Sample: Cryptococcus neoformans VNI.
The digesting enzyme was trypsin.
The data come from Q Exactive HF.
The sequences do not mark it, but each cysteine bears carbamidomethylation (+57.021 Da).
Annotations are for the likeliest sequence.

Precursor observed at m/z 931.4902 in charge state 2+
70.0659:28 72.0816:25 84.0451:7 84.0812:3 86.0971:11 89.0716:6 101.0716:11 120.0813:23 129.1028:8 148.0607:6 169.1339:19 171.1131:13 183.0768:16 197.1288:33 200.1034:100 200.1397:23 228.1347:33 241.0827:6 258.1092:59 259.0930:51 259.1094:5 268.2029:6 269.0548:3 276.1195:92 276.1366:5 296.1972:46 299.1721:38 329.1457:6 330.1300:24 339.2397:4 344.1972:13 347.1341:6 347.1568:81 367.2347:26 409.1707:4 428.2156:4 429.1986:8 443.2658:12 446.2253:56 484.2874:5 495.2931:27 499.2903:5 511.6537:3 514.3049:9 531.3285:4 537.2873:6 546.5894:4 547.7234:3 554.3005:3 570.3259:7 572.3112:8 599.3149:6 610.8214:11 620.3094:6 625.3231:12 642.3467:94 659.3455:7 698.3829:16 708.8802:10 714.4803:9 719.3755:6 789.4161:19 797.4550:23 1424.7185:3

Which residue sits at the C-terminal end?
Glutamate [E].

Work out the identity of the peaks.
y1 +E at 148.06, y2 +Q at 276.12, y3 +A at 347.16, y4 +V at 446.23, y6 +PV at 642.35, y7 +F at 789.42, b2 +NL at 228.13, b3 +A at 299.17, b5 +GK at 484.29, b6 +D at 599.31, b7 +V at 698.38, b8 +V at 797.46, b10^2 +FE at 537.29, b11^2 +F at 610.82, b12^2 +P at 659.35, b13^2 +V at 708.88, y2-H2O at 258.11, y2-NH3 at 259.09, y3-H2O at 329.15, y3-NH3 at 330.13, y4-H2O at 428.22, y4-NH3 at 429.20, y6-NH3 at 625.32, a2 at 200.14, int. PV-CO at 169.13, int. VA at 171.11, int. PV at 197.13, int. AQ at 200.10, int. PVV at 296.20, int. FPV at 344.20, int. PVVA at 367.23, int. FPVV at 443.27, int. PVVAQ at 495.29, immonium P at 70.07, immonium V at 72.08, immonium E-H2O at 84.05, immonium K-NH3 at 84.08, immonium L/I at 86.10, immonium Q at 101.07, immonium F at 120.08

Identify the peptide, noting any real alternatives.
NLAGKDVVFEFPVVAQE 0.99

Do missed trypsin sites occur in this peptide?
It contains 1, located after K5.

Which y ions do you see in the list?
y1, y2, y3, y4, y6 and y7.